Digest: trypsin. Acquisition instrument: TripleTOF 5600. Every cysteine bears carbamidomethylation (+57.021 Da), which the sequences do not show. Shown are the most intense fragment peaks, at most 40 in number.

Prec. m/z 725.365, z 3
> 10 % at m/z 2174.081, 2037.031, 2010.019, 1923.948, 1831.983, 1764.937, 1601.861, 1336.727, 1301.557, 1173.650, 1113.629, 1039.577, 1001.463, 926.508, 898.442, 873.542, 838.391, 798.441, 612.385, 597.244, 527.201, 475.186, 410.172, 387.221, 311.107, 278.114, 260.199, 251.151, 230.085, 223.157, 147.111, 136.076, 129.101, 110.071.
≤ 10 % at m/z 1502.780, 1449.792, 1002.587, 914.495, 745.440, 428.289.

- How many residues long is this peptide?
  Its length is 19 residues.

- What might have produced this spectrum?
  HIDCAQIYGNEKEIGSVLK - very strong, 99%

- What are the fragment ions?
  110.071 -> immonium H | 129.101 -> y1-18 | 136.076 -> immonium Y | 147.111 -> y1 | 223.157 -> a2 | 251.151 -> b2 | 260.199 -> y2 | 428.289 -> y4-18 | 597.244 -> b5 | 745.440 -> y7 | 838.391 -> b7 | 873.542 -> y8 | 1001.463 -> b8 | 1002.587 -> y9 | 1173.650 -> y11 | 1301.557 -> b11 | 1336.727 -> y12 | 1449.792 -> y13 | 1923.948 -> y17 | 2037.031 -> y18 | 2174.081 -> parent

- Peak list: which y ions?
  y1, y2, y7, y8, y9, y11, y12, y13, y17 and y18.